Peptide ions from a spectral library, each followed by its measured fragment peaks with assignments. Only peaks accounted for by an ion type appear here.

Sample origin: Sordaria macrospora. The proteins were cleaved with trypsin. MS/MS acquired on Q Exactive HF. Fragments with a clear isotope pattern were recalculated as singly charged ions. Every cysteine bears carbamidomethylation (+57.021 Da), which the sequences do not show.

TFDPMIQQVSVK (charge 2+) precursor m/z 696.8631
101.072 203 immonium Q
104.054 100 immonium M
120.081 336 immonium F
129.103 178 y1-H2O
130.087 125 y1-NH3
147.113 197 y1
185.092 70 internal-DP-CO
201.106 118 internal-PM-CO
213.087 27 internal-DP
221.129 999 a2
228.134 27 internal-QV
229.100 142 internal-PM
246.184 25 y2
249.124 167 b2
263.104 75 internal-FD
333.213 94 y3
342.186 36 internal-PMI
344.128 72 internal-DPM
356.195 24 internal-QQV
364.153 118 b3
560.342 59 y5
671.378 30 y6-NH3
688.402 115 y6
801.489 114 y7
932.513 36 y8
1029.576 207 y9
1144.605 35 y10
How sure: near certain, 99%